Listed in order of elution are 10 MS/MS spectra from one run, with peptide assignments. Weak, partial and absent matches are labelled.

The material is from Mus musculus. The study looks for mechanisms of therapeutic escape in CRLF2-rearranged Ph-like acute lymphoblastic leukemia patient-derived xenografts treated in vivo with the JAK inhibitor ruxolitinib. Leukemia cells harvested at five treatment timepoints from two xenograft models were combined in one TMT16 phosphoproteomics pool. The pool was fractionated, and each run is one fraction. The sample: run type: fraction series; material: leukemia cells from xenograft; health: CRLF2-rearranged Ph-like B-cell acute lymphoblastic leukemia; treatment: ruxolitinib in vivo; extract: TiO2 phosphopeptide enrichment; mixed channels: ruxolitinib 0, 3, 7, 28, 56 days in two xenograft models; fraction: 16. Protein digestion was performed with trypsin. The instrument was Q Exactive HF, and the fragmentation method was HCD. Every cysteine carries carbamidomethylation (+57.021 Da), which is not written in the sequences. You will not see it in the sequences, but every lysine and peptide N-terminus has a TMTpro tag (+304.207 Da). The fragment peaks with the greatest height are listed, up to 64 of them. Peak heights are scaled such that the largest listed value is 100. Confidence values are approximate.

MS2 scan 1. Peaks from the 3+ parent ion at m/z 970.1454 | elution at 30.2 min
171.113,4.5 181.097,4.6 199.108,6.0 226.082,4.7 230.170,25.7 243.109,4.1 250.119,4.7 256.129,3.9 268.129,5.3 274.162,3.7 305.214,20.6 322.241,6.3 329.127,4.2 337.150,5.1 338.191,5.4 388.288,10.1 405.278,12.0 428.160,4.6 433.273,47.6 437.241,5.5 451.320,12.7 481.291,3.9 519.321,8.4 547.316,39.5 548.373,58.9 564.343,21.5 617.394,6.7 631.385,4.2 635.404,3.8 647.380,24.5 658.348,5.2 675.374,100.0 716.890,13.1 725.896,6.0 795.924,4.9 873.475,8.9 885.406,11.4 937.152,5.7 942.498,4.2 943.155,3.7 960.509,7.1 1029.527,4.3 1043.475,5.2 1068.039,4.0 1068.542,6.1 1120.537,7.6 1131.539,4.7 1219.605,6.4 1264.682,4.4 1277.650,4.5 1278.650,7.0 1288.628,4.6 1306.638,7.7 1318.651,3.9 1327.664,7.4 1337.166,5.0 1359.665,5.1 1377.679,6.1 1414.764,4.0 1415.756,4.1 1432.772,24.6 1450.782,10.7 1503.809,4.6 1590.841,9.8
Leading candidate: QNQPTSCVSAPASSETS[Phospho]RSPK as its M+1 isotope, 0.40; or QNQPTSCVSAPASSETSRS[Phospho]PK as its M+1 isotope, 0.30; or QNQPTSCVSAPASSET[Phospho]SRSPK as its M+1 isotope, 0.25
The doubt is over which residue is modified.
Fragment ions, taking the likeliest candidate: 675.374 = b3, 548.373 = y2, 433.273 = b1, 547.316 = b2, 1432.772 = y11-98, 647.380 = a3, 305.214 = tag ion, 716.890 = y11-98^2, 451.320 = y1, 405.278 = a1, 1590.841 = y13-98, 873.475 = b5, 519.321 = a2, 1306.638 = b9, 1120.537 = b7, 960.509 = b6, 1278.650 = a9, 617.394 = y3-18, 1219.605 = b8, 1377.679 = b10, 1068.542 = y18-98^2 13C, 199.108 = internal-PT, 937.152 = parent-98^3, 658.348 = b3-17, 1359.665 = b10-18, 795.924 = y13-98^2, 1131.539 = b19-98^2, 181.097 = internal-PT-18, 1288.628 = b9-18, 1503.809 = y12-98, 171.113 = internal-PT-28, 1264.682 = y9-98, 942.498 = b6-18, 243.109 = internal-NQ, 1068.039 = y18-98^2, 256.129 = internal-SAP, 481.291 = y6-98^2, 635.404 = y3

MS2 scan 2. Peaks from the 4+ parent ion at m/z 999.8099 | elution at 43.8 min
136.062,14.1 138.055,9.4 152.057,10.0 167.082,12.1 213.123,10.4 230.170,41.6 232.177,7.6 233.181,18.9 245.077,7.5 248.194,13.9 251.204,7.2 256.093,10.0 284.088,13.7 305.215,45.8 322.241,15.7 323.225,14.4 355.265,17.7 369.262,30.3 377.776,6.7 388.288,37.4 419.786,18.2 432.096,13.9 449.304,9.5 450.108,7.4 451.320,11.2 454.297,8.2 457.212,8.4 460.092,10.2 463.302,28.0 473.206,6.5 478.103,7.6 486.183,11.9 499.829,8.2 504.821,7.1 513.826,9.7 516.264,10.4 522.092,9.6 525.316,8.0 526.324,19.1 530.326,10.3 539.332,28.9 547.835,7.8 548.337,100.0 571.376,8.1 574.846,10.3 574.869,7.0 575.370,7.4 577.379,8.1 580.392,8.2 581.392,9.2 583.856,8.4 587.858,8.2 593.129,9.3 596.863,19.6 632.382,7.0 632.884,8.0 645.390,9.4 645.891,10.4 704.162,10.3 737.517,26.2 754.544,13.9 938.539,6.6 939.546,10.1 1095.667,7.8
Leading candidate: no confident match

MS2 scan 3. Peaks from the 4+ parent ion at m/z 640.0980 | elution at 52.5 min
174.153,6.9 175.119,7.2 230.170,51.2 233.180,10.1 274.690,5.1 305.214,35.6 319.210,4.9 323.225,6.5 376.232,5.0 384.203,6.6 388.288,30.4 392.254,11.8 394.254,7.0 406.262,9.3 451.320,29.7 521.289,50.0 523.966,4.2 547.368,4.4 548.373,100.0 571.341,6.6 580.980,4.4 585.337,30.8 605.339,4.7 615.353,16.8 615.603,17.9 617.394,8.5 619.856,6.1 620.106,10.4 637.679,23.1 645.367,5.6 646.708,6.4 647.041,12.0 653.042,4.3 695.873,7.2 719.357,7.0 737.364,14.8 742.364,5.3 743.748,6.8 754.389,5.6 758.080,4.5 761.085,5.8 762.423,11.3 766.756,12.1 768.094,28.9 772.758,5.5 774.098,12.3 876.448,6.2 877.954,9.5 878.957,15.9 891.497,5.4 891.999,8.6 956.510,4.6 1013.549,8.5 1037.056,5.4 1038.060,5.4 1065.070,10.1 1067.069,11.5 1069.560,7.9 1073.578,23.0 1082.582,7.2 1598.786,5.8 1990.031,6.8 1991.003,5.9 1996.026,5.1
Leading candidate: TDSEKPFRGSQS[Phospho]PK as its M+1 isotope, 0.90
Chemical formula: C90[13C]21H182N23[15N]6O36P
Bond coverage: 7 of 13
Residues whose order the peaks leave open: S3-E4, P6-R8, G9-S12
Fragment ions: 548.373 = y2, 521.289 = b2, 305.214 = tag ion, 585.337 = b5^2, 451.320 = y1, 615.603 = parent-98^4 13C, 615.353 = parent-98^4, 737.364 = b4, 406.262 = b1, 617.394 = y3-98, 719.357 = b4-18, 1991.003 = b12-18, 645.367 = y9-98^2, 274.690 = y2^2, 523.966 = b8^3

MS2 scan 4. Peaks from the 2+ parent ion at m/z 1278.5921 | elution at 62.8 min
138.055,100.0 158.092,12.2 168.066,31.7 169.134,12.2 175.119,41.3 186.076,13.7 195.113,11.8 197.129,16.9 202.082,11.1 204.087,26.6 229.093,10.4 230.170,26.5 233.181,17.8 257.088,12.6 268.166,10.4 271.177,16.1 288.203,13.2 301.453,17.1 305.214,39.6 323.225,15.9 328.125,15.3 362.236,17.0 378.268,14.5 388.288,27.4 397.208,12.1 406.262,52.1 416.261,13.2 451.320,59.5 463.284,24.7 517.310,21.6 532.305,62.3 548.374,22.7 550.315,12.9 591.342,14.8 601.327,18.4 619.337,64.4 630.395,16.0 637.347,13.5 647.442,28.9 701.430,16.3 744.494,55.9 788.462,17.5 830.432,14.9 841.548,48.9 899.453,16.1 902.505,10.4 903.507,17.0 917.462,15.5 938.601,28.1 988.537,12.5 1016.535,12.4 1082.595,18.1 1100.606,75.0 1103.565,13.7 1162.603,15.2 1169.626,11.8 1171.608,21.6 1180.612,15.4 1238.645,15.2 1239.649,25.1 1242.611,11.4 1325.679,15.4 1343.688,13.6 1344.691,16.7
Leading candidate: TGSSPNS[Phospho]VSSS[Phospho]PTNSAITQLR as its M+1 isotope, 0.60; or TGSS[Phospho]PNSVSSS[Phospho]PTNSAITQLR as its M+1 isotope, 0.30
The doubt is over which residue is modified.
Fragment ions, taking the likeliest candidate: 1100.606 = y10, 619.337 = b4-18, 532.305 = b3-18, 406.262 = b1, 175.119 = y1, 305.214 = tag ion, 463.284 = b2, 517.310 = y4, 1082.595 = y10-18, 788.462 = y7, 903.507 = y8 13C, 1344.691 = y13-98 13C, 701.430 = y6, 271.177 = y2-17, 630.395 = y5, 917.462 = b7-98, 830.432 = b6-18, 378.268 = a1, 1103.565 = b9-98, 1343.688 = y13-98, 637.347 = b4, 288.203 = y2, 416.261 = y3, 550.315 = b3, 1016.535 = b8-98, 158.092 = y1-17, 1169.626 = y11-98, 902.505 = y8

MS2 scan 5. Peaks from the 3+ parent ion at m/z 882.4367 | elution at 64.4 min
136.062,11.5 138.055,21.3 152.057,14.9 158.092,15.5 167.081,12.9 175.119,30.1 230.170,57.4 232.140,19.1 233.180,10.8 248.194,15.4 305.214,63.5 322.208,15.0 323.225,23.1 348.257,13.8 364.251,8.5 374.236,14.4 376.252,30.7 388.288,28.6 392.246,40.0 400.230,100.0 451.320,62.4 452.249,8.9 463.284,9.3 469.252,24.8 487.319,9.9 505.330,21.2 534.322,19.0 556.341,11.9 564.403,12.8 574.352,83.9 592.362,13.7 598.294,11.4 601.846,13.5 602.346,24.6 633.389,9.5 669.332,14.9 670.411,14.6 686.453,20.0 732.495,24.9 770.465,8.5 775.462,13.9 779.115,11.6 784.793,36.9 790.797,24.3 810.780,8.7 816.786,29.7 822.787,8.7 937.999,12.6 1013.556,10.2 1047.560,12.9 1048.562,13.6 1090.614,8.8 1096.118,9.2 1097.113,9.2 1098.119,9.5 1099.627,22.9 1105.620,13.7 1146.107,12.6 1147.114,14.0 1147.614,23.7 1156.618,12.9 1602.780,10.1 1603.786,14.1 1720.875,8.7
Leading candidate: SLSPLS[Phospho]GTTDTKAES[Phospho]PAGR as its M+2 isotope, 0.45; or SLS[Phospho]PLSGTTDTKAES[Phospho]PAGR as its M+2 isotope, 0.20; or SLSPLSGT[Phospho]TDTKAES[Phospho]PAGR as its M+2 isotope, 0.10; or SLSPLSGTT[Phospho]DTKAES[Phospho]PAGR as its M+2 isotope, 0.10
The doubt is over which residue is modified.
Fragment ions, taking the likeliest candidate: 400.230 = y4, 574.352 = b3-18, 305.214 = tag ion, 392.246 = b1, 175.119 = y1, 469.252 = y5-98, 602.346 = y9-98^2 13C, 505.330 = b2, 232.140 = y2, 158.092 = y1-17, 669.332 = y7-98, 592.362 = b3, 601.846 = y9-98^2, 598.294 = y6-98, 487.319 = b2-18, 633.389 = internal-KAE, 364.251 = a1

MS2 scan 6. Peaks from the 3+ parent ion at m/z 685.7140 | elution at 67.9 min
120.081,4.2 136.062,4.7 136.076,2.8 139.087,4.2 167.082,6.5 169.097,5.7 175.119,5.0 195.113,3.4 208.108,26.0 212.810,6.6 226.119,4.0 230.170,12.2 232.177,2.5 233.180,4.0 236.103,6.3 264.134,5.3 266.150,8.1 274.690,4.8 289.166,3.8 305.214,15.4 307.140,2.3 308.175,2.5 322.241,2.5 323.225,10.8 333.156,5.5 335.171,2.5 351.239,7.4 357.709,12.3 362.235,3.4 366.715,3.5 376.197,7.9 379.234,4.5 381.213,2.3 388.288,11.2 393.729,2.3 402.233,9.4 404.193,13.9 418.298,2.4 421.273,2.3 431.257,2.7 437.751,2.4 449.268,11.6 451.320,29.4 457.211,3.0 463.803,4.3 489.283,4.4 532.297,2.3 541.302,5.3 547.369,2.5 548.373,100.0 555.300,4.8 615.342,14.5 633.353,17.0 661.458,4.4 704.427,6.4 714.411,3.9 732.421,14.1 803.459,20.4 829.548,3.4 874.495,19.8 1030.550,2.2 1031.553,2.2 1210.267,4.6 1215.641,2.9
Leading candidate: GSPSVAASS[Phospho]PPAIPK as its M+1 isotope, 0.85; or GSPSVAAS[Phospho]SPPAIPK as its M+1 isotope, 0.10
The doubt is over which residue is modified.
Chemical formula: C76[13C]14H151N18[15N]4O29P
Bond coverage: 11 of 14
Residues whose order the peaks leave open: P3-S4, S8-S9, P11-A12
Fragment ions, taking the likeliest candidate: 548.373 = y2, 451.320 = y1, 803.459 = b6, 874.495 = b7, 633.353 = b4, 305.214 = tag ion, 615.342 = b4-18, 732.421 = b5, 449.268 = b2, 266.150 = internal-PPA, 704.427 = a5, 169.097 = internal-PA, 274.690 = y2^2, 379.234 = internal-PPAI, 661.458 = y3, 463.803 = y6^2, 714.411 = b5-18, 362.235 = b1, 195.113 = internal-PP, 829.548 = y5, 431.257 = b2-18, 421.273 = a2, 1031.553 = b9-98 13C, 1030.550 = b9-98

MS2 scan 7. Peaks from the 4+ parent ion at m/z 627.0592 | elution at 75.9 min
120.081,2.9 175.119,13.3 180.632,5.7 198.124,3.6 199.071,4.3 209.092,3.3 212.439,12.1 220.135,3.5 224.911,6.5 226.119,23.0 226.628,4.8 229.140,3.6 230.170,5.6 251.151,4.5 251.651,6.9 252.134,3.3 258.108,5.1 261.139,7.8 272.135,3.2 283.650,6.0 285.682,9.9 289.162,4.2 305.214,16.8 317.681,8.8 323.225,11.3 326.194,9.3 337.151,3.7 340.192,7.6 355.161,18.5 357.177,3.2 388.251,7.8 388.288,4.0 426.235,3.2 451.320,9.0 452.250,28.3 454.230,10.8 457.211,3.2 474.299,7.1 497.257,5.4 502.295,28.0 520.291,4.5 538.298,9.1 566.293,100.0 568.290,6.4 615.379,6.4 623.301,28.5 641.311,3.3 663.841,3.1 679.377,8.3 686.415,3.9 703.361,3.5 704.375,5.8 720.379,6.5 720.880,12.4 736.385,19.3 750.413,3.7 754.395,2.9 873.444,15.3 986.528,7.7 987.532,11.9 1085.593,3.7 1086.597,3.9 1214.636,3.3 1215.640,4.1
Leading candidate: M[Oxidation]NLASEPQEVLHIGS[Phospho]AHNR as its M+2 isotope, 0.99
Chemical formula: C96[13C]7H169N30[15N]2O36PS
Bond coverage: 7 of 18
Residues whose order the peaks leave open: S5-S15, A16-H17
Fragment ions: 566.293 = b2, 623.301 = y6-98, 452.250 = b1, 502.295 = b2-64, 226.119 = internal-PQ, 736.385 = y7-98, 355.161 = internal-EPQ, 305.214 = tag ion, 873.444 = y8-98, 175.119 = y1, 720.880 = y13-98^2 13C, 987.532 = y9-98 13C, 454.230 = internal-PQEV, 538.298 = a2, 679.377 = b3, 986.528 = y9-98, 720.379 = y13-98^2, 615.379 = b3-64, 704.375 = internal-PQEVLH, 497.257 = y4, 258.108 = internal-QE, 251.151 = internal-LH, 289.162 = y2, 1215.640 = y11-98 13C, 686.415 = b4-64, 1086.597 = y10-98 13C, 337.151 = internal-EPQ-18, 1085.593 = y10-98, 750.413 = b4, 198.124 = internal-PQ-28, 1214.636 = y11-98, 357.177 = internal-QEV, 272.135 = y2-17

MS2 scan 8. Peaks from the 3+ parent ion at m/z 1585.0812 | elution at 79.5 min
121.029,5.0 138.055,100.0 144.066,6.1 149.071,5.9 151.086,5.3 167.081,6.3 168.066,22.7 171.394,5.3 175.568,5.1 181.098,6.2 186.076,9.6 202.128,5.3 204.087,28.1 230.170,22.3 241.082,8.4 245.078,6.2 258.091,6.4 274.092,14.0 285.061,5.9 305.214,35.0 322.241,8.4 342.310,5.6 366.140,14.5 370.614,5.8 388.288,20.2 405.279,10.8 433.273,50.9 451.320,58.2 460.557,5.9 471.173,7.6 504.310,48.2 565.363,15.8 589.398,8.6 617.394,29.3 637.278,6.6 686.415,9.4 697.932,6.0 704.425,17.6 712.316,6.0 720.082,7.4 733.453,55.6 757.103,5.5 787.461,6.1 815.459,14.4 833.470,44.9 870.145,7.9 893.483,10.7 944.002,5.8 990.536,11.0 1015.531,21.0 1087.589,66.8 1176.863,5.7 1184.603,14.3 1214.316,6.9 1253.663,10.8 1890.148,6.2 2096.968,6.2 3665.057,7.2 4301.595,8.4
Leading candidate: QAISEPDEEQLEDEELQPCQNKT[Phospho]PS[Phospho]PPCPANK as its M+2 isotope, 0.85
Chemical formula: C176[13C]21H317N45[15N]6O75P2S2
Bond coverage: 11 of 31
Residues whose order the peaks leave open: P6-S25, P29-A30
Fragment ions: 1087.589 = y7, 451.320 = y1, 733.453 = y4, 433.273 = b1, 504.310 = b2, 833.470 = b5, 305.214 = tag ion, 617.394 = b3, 704.425 = b4, 565.363 = y2, 815.459 = b5-18, 990.536 = y6, 1253.663 = y9-98, 405.279 = a1, 893.483 = y5, 686.415 = b4-18, 589.398 = a3, 471.173 = internal-EPDE, 637.278 = internal-PPCPAN, 258.091 = internal-PC, 245.078 = internal-DE, 712.316 = internal-PDEEQL

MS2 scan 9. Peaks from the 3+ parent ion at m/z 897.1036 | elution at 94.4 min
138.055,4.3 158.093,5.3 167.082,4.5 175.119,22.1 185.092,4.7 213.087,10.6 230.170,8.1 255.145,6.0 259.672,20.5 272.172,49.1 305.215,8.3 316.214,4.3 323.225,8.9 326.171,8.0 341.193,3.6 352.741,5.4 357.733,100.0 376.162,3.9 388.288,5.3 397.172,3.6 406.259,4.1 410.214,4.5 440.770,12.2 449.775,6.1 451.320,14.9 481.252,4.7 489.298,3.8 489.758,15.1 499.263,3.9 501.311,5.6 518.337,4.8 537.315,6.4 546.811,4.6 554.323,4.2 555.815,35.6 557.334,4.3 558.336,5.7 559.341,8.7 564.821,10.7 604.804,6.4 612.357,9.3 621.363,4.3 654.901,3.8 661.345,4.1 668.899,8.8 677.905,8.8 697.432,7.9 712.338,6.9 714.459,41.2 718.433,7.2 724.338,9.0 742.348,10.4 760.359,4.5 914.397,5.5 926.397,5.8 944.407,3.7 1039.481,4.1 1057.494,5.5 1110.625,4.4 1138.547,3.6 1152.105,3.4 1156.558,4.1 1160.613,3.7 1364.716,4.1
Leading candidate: GRLT[Phospho]PSPDIIVLSDNEASS[Phospho]PR as its M+1 isotope, 0.90
Chemical formula: C102[13C]7H185N29[15N]2O43P2
Bond coverage: 6 of 20
Residues whose order the peaks leave open: G1-R2, T4-D8, I10-S19
Fragment ions: 357.733 = b4-98^2, 272.172 = y2, 714.459 = b4-98, 555.815 = b8-98^2, 175.119 = y1, 259.672 = b2^2, 489.758 = b6-18^2, 213.087 = internal-PD, 742.348 = y7-98, 612.357 = b9-98^2, 668.899 = b10-98^2, 305.215 = tag ion, 326.171 = internal-PDI, 718.433 = b11-98^2, 604.804 = b8^2, 449.775 = b6-98^2, 255.145 = y2-17, 501.311 = b2-17, 1057.494 = y10-98, 158.093 = y1-17, 518.337 = b2, 185.092 = internal-PS, 167.082 = internal-PS-18, 1110.625 = b8-98, 316.214 = b3^2, 661.345 = b9^2, 406.259 = b5-98^2, 1156.558 = y11-98, 499.263 = y5-98, 944.407 = y9-98, 341.193 = y3-98, 397.172 = internal-PSPD

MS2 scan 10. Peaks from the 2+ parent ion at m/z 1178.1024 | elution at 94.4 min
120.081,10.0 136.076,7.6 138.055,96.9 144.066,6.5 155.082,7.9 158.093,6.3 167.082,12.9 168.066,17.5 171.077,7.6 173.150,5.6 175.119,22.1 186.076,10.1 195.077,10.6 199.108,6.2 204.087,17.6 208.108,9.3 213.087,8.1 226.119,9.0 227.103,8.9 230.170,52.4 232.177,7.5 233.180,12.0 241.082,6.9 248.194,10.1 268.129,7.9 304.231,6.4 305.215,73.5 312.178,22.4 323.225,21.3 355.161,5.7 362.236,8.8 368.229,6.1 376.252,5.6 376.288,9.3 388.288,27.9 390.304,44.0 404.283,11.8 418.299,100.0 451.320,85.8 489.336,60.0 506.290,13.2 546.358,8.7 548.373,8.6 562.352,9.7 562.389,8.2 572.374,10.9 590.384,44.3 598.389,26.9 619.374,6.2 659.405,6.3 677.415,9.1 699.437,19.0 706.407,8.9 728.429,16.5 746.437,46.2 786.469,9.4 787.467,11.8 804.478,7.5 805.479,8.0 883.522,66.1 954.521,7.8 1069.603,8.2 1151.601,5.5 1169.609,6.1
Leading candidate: LATSS[Phospho]PEQSWPSTFK as its M+1 isotope, 0.95
Chemical formula: C91[13C]14H163N20[15N]4O34P
Bond coverage: 10 of 14
Residues whose order the peaks leave open: S5-S9
Fragment ions: 418.299 = b1, 451.320 = y1, 305.215 = tag ion, 883.522 = y5, 489.336 = b2, 746.437 = b5-98, 590.384 = b3, 390.304 = a1, 598.389 = y2, 699.437 = y3, 787.467 = y4 13C, 572.374 = b3-18, 120.081 = imm F, 786.469 = y4, 677.415 = b4, 227.103 = internal-PE, 562.389 = a3, 1069.603 = y6, 659.405 = b4-18, 199.108 = internal-PE-28, 355.161 = internal-PEQ